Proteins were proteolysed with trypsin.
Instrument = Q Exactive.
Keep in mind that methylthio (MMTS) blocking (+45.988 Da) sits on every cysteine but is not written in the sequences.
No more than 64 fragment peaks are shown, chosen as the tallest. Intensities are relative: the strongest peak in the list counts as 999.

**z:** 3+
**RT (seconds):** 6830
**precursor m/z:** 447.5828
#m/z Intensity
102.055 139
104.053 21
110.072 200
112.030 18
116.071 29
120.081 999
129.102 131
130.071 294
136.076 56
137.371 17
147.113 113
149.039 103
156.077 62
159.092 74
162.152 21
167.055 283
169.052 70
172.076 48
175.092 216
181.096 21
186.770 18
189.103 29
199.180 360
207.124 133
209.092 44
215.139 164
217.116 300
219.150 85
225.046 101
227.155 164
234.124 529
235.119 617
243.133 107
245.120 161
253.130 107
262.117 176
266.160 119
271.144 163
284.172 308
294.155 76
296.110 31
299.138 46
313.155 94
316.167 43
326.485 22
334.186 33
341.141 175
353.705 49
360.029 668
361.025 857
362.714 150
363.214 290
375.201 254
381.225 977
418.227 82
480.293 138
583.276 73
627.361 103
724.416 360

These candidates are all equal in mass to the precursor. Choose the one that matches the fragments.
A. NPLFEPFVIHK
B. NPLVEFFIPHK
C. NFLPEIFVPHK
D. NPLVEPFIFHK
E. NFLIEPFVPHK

NFLIEPFVPHK, option E.

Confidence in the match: very strong
Peak labels: 147.113: y1; 284.172: y2; 381.225: y3; 480.293: y4; 627.361: y5; 724.416: y6; 362.714: y6++; 262.117: b2; 375.201: b3; 129.102: y1-H2O; 266.160: y2-H2O; 363.214: y3-H2O; 418.227: y7-H2O++; 234.124: a2; 334.186: internal VPH; 102.055: immonium E; 110.072: immonium H; 120.081: immonium F